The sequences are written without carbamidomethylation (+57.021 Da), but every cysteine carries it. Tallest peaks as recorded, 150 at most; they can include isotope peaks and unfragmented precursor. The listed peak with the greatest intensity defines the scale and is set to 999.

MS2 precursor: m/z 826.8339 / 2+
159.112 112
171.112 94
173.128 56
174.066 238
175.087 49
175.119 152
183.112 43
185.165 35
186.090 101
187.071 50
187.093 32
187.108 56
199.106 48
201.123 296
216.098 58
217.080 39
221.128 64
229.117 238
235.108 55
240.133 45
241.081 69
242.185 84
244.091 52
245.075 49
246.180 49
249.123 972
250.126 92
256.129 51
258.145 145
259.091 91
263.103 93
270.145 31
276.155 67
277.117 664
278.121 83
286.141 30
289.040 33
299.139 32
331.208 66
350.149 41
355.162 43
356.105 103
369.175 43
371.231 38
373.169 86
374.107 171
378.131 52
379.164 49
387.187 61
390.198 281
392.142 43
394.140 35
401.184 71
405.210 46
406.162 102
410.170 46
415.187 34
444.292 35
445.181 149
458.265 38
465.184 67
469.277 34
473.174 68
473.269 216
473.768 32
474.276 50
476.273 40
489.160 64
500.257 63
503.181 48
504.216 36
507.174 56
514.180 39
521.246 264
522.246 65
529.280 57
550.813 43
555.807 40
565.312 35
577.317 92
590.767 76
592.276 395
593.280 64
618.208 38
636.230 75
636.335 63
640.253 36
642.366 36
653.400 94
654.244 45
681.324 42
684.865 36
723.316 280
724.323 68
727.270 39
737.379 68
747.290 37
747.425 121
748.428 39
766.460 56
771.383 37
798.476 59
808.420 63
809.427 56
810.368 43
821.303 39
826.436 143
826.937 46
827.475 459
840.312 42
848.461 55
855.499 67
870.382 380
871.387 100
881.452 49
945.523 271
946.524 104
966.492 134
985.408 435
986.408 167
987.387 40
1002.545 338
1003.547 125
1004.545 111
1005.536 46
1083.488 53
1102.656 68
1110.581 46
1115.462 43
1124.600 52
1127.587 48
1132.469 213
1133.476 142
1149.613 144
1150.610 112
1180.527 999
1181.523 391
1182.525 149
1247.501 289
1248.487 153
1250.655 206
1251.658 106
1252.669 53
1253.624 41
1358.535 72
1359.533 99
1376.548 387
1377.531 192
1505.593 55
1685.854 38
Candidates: {"FEEDFDFMAMNEK": "99%"}
Modified residues: none; Precursor error: -0.1 ppm; Explained intensity: 39%; Backbone bonds with an ion: 10 of 12; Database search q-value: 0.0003; Measured neutral mass: 1651.653 Da
Marked peaks: 216.098 is internal NE-CO, 217.080 is internal ED-CO, 235.108 is internal DF-CO, 241.081 is internal EE-H2O, 244.091 is internal NE, 245.075 is internal ED, 249.123 is a2, 250.126 is a2 13C, 258.145 is y2-H2O, 259.091 is internal EE, 263.103 is internal DF, 276.155 is y2, 277.117 is b2, 278.121 is b2 13C, 373.169 is y3-NH3, 378.131 is internal DFD, 390.198 is y3, 392.142 is internal EDF, 394.140 is internal DFM, 406.162 is b3, 410.170 is internal FDF, 503.181 is b4-H2O, 504.216 is y4-NH3, 507.174 is internal EDFD, 592.276 is y5, 593.280 is y5 13C, 723.316 is y6, 724.323 is y6 13C, 870.382 is y7, 871.387 is y7 13C, 985.408 is y8, 986.408 is y8 13C, 1115.462 is y9-NH3, 1132.469 is y9, 1133.476 is y9 13C, 1247.501 is y10, 1358.535 is y11-H2O, 1359.533 is y11-NH3, 1376.548 is y11, 1505.593 is y12
Further peaks fit a co-eluting peptide: VETGVLKPGM(+15.99)VVTFGPTGLTTEVK/3 at m/z 826.12, with 229.117 is b2, 246.180 is y2, 387.187 is b4, 476.273 is y4, 577.317 is y5, 747.425 is y7, 945.523 is y9, 1002.545 is y10, 1149.613 is y11, 1250.655 is y12

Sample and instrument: The biological material was derived from Nicotiana benthamiana. The study asks how TOR kinase regulates the chloroplast ppGpp synthase RSH3. Proteomic runs in Nicotiana benthamiana leaves test proximity labelling of proteins by TurboID-LST8 against a TurboID-YFP control (with or without co-expressed RSH3-GFP, 30 min or 2 h biotin). They also map phosphosites on immunoprecipitated RSH3 N-terminal region-GFP after TOR inhibition with AZD-8055 or a mock control. Experimental condition: material: leaf. The peptides come from proteins digested with trypsin. For these measurements the instrument was Q Exactive and fragmentation was done by HCD.